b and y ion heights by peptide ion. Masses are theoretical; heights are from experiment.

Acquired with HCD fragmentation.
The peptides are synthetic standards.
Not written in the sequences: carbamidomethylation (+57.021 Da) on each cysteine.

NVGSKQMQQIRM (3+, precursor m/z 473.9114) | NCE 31
150.058[700] y_1
214.119[2099] b_2
271.140[100] b_3
306.159[1800] y_2
419.243[1600] y_3
467.733[100] y_7^2
531.781[1899] y_8^2
547.302[2700] y_4
575.297[1100] y_9^2
603.808[9999] y_10^2
614.326[200] b_6
653.342[900] y_11^2
675.361[1999] y_5
806.401[2900] y_6
934.460[2700] y_7

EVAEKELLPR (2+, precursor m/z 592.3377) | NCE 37
175.119[1500] y_1
229.118[3200] b_2
272.172[4499] y_2
300.155[1000] b_3
378.242[1999] y_6^2
385.256[2600] y_3
429.198[200] b_4
442.764[400] y_7^2
478.282[1800] y_8^2
498.340[6601] y_4
527.816[800] y_9^2
557.293[200] b_5
627.382[9999] y_5
686.336[400] b_6
755.477[7099] y_6
799.420[100] b_7
884.520[4099] y_7
955.557[7797] y_8
1054.625[200] y_9

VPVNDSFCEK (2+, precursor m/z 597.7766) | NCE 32
147.113[500] y_1
197.128[3999] b_2
276.155[400] y_2
296.197[300] b_3
410.240[100] b_4
436.186[1100] y_3
525.267[100] b_5
548.242[9999] y_9^2
583.254[700] y_4
670.286[1800] y_5
785.313[1500] y_6
899.356[7402] y_7
998.425[4299] y_8
1095.478[1500] y_9

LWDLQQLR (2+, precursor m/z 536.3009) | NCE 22
175.119[500] y_1
288.203[500] y_2
300.171[4799] b_2
415.198[1800] b_3
416.262[800] y_3
479.759[1600] y_7^2
528.282[500] b_4
544.320[1600] y_4
656.340[300] b_5
657.404[1500] y_5
772.431[9999] y_6
784.399[200] b_6
897.483[200] b_7
958.510[1000] y_7

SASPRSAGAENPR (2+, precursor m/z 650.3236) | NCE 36
159.076[2199] b_2
175.119[2099] y_1
272.172[5000] y_2
386.215[5097] y_3
527.773[2300] y_10^2
643.316[2300] y_6
801.385[7997] y_8
914.433[7499] b_10
1028.476[9999] b_11

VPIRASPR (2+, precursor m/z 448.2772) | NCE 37
175.119[5000] y_1
197.128[2619] b_2
272.172[1666] y_2
293.675[952] y_5^2
310.213[238] b_3
350.217[2142] y_6^2
359.204[1428] y_3
398.743[9999] y_7^2
430.241[6904] y_4
466.314[1428] b_4
586.342[476] y_5
624.383[2142] b_6
699.426[476] y_6
721.436[714] b_7
796.479[714] y_7

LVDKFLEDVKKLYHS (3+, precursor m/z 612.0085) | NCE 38
106.050[1500] y_1
213.160[5898] b_2
243.109[9999] y_2
328.187[1300] b_3
388.227[2300] y_6^2
406.172[3401] y_3
437.761[1999] y_7^2
456.282[900] b_4
495.274[1000] y_8^2
519.256[2500] y_4
559.796[800] y_9^2
603.350[2800] b_5
616.338[1300] y_10^2
647.351[5698] y_5
689.872[2300] y_11^2
753.919[1400] y_12^2
775.446[2900] y_6
811.433[1999] y_13^2
845.477[600] b_7
860.967[600] y_14^2
874.515[1400] y_7
960.504[1100] b_8
989.541[1999] y_8
1118.584[1800] y_9
1231.668[1400] y_10
1378.737[500] y_11

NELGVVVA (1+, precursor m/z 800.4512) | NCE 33
244.093[7201] b_2
357.177[5600] b_3
414.198[9999] b_4
513.267[6699] b_5
612.335[1700] b_6

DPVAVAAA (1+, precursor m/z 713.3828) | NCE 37
161.092[400] y_2
213.087[1000] b_2
232.129[300] y_3
312.155[5297] b_3
383.193[9999] b_4
482.261[3601] b_5
553.298[2300] b_6
624.335[700] b_7

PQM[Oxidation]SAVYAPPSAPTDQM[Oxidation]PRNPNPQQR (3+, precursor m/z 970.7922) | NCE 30
175.119[400] y_1
226.119[2400] b_2
373.154[2199] b_3
460.186[600] b_4
528.289[200] y_4
531.223[1999] b_5
630.292[2099] b_6
691.341[1700] y_11^2
739.385[300] y_6
793.355[1000] b_7
847.905[500] y_14^2
853.427[100] y_7
864.392[1600] b_8
883.424[200] y_15^2
926.940[300] y_16^2
975.466[900] y_17^2
1023.992[9999] y_18^2
1059.511[2600] y_19^2
1141.043[3300] y_20^2
1190.577[1400] y_21^2
1192.044[400] b_22^2
1226.095[400] y_22^2
1269.611[500] y_23^2
1343.129[200] y_24^2
1381.675[300] y_11

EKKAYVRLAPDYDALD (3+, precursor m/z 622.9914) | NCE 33
134.045[2900] y_1
247.129[3701] y_2
258.145[500] b_2
386.240[400] b_3
457.277[400] b_4
530.319[1200] b_9^2
578.846[300] b_10^2
620.340[200] b_5
636.359[4299] b_11^2
717.891[1800] b_12^2
775.404[9999] b_13^2
810.923[9901] b_14^2
867.465[600] b_15^2
875.510[200] b_7
988.594[200] b_8
1059.631[1200] b_9

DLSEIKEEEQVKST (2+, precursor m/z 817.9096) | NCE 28
120.066[100] y_1
207.098[1000] y_2
229.118[3200] b_2
316.150[1700] b_3
335.193[9999] y_3
434.261[1899] y_4
445.193[4499] b_4
537.253[500] b_9^2
539.275[500] y_9^2
558.277[2099] b_5
562.320[900] y_5
595.817[1000] y_10^2
601.283[1500] b_10^2
650.817[500] b_11^2
660.338[700] y_11^2
686.372[400] b_6
691.362[800] y_6
703.854[3401] y_12^2
714.864[700] b_12^2
758.380[8500] b_13^2
760.396[2199] y_13^2
815.415[1500] b_7
820.405[900] y_7
944.457[1300] b_8
949.447[1500] y_8
1073.500[1700] b_9
1077.542[2600] y_9
1190.626[1000] y_10
1201.558[2199] b_10
1300.627[1800] b_11

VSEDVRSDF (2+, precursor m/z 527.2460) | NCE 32
166.086[1400] y_1
187.108[2199] b_2
281.113[200] y_2
431.177[300] b_4
524.246[1100] y_4
623.315[5400] y_5
738.342[4099] y_6
867.384[5400] y_7
888.406[500] b_8
954.416[9999] y_8

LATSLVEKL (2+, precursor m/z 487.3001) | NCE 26
132.102[400] y_1
185.128[5000] b_2
260.197[1200] y_2
286.176[900] b_3
373.208[300] b_4
389.239[1100] y_3
395.239[1100] y_7^2
421.753[1500] b_8^2
486.292[300] b_5
488.308[2099] y_4
585.361[300] b_6
601.392[1500] y_5
688.424[2600] y_6
714.403[300] b_7
789.472[9999] y_7
842.498[900] b_8
860.509[3300] y_8